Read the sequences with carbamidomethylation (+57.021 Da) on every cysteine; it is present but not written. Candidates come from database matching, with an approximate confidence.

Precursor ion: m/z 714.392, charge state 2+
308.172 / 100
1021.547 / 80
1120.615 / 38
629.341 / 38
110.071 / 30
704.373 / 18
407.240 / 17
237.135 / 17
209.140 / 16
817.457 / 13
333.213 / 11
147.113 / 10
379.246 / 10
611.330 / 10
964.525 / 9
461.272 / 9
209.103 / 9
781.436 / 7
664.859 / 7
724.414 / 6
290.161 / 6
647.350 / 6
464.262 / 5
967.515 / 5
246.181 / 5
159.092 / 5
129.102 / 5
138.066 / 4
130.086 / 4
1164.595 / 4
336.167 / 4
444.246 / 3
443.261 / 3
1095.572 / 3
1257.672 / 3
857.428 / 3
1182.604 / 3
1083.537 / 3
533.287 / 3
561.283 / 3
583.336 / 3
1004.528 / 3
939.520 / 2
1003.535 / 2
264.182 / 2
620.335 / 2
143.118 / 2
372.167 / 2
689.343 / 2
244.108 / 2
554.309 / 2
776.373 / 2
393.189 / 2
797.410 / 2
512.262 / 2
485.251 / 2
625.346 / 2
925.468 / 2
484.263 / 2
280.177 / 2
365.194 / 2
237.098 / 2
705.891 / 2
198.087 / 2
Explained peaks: y1 147.113, y2 246.181, y3 333.213, y4 461.272, y5 647.350, y6 704.373, y7 817.457, y8 964.525, y9 1021.547, y10 1120.615, y11 1257.672, y11^2+ 629.341, y12^2+ 664.859, b3 308.172, b4 407.240, b5 464.262, b6 611.330, b7 724.414, b8 781.436, b9 967.515, b9^2+ 484.263, b10 1095.572, b11 1182.604, y1-H2O 129.102, y1-NH3 130.086, y4-H2O 443.261, y4-NH3 444.246, y9-H2O 1003.535, y9-NH3 1004.528, y11-H2O^2+ 620.335, b3-H2O 290.161, b11-H2O 1164.595, a2 143.118, a3 280.177, a4 379.246, a6 583.336, a9 939.520, int AH 209.103, int HV-CO 209.140, int HV 237.135, int GW 244.108, int AHVG 365.194, int GWQ 372.167, int LGWQ 485.251, Imm-H 110.071, Imm-W 159.092
ID: VAHVGFLGWQSVK
P(correct): 99%
Modifications: none | Chemical formula: C68H102N18O16 | Intensity explained: 93% | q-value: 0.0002 | Precursor neutral mass: 1426.769 Da | Order not shown by the fragments: none

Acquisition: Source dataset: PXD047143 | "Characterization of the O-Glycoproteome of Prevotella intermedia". Species: Prevotella intermedia ATCC 25611 = DSM 20706. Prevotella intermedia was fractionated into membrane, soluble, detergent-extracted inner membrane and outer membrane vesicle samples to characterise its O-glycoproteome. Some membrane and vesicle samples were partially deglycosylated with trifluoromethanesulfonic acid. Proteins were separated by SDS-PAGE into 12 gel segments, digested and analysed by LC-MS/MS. Experimental condition: strain: ATCC 25611. Protease used: trypsin. Which instrument? Orbitrap Fusion Lumos.